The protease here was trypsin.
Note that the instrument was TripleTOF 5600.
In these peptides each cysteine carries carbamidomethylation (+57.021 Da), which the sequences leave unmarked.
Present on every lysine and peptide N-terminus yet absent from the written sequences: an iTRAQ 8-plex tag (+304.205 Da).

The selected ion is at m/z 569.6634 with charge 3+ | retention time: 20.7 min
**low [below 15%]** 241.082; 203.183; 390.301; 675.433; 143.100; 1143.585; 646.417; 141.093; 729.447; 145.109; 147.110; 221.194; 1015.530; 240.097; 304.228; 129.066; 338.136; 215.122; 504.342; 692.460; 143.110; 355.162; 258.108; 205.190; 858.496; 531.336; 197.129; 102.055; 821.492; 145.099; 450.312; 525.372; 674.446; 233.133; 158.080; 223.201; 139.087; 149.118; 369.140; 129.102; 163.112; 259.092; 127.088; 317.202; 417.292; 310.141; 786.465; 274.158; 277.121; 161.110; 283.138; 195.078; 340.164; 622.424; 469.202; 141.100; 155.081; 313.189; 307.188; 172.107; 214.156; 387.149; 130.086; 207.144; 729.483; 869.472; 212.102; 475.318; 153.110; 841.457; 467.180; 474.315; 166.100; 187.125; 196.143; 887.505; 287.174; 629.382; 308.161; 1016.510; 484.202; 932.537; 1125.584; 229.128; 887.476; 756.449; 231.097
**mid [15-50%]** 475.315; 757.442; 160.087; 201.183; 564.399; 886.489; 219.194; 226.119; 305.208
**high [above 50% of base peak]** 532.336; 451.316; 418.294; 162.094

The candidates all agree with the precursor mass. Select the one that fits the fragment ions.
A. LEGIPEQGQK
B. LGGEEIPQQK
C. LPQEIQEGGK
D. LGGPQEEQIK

Choice D, LGGPQEEQIK. Matches (b and y ions) = 2 for A, 4 for B, 2 for C and 12 for D.

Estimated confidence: 99%
Fragment assignments: {"b_3": 532.336, "y_1": 451.316, "b_1": 418.294, "b_5": 757.442, "y_2": 564.399, "b_6": 886.489, "PQ internal": 226.119, "EE-H2O internal": 241.082, "a_1": 390.301, "y_3-NH3": 675.433, "b_8": 1143.585, "a_5": 729.447, "b_7": 1015.530, "QE-H2O internal": 240.097, "a_3": 504.342, "y_3": 692.460, "PQE internal": 355.162, "QE internal": 258.108, "a_6": 858.496, "E immonium": 102.055, "y_4": 821.492, "y_3-H2O": 674.446, "QEE-H2O internal": 369.140, "EE internal": 259.092, "GPQ internal": 283.138, "GP internal": 155.081, "QEE internal": 387.149, "GGP internal": 212.102, "b_2": 475.318, "b_4": 629.382, "PQEE internal": 484.202, "y_5-H2O": 932.537, "b_8-H2O": 1125.584, "EE-CO internal": 231.097}